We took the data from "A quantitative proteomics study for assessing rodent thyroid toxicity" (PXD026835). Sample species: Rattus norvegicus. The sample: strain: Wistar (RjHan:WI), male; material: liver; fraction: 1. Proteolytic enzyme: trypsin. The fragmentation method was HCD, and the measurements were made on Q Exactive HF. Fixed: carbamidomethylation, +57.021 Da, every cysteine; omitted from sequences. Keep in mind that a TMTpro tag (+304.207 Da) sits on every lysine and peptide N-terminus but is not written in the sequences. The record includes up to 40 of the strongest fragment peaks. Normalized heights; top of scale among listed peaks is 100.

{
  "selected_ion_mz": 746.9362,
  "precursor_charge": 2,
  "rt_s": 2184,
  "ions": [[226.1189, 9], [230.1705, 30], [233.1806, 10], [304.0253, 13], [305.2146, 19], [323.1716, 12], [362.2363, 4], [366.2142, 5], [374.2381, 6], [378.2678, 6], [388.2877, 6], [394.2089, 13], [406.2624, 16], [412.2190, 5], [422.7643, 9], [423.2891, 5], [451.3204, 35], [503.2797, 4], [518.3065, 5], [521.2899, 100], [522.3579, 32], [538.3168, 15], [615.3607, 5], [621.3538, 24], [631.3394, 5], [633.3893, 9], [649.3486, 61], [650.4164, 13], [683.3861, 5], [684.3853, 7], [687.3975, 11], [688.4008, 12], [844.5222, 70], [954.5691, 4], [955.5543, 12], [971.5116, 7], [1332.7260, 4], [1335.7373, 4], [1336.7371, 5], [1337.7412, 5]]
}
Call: TDQPPQAK (confident)
Modifications: only the fixed ones
Formula: C53[13C]14H111N13[15N]4O20
Mass error: +2.4 ppm
Explained intensity: 74%
Cleavages seen: 7 of 7
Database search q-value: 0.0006
Protein match: Heat shock 70 kDa protein 4 (Hspa4, F1LRV4)
Protein's organism: Rattus norvegicus
Order not fixed by the main ion series: none
Identified fragments:
| m/z | ion |
|---|---|
| 226.1189 | internal QP |
| 305.2146 | intact tag |
| 323.1716 | internal QPP |
| 374.2381 | y4(2+) |
| 378.2678 | a1 |
| 394.2089 | internal PPQA |
| 406.2624 | b1 |
| 422.7643 | y5(2+) |
| 451.3204 | y1 |
| 503.2797 | b2-18 |
| 521.2899 | b2 |
| 522.3579 | y2 |
| 621.3538 | a3 |
| 631.3394 | b3-18 |
| 633.3893 | y3-17 |
| 649.3486 | b3 |
| 650.4164 | y3 |
| 844.5222 | y5 |
| 955.5543 | y6-17 |
| 971.5116 | b6 |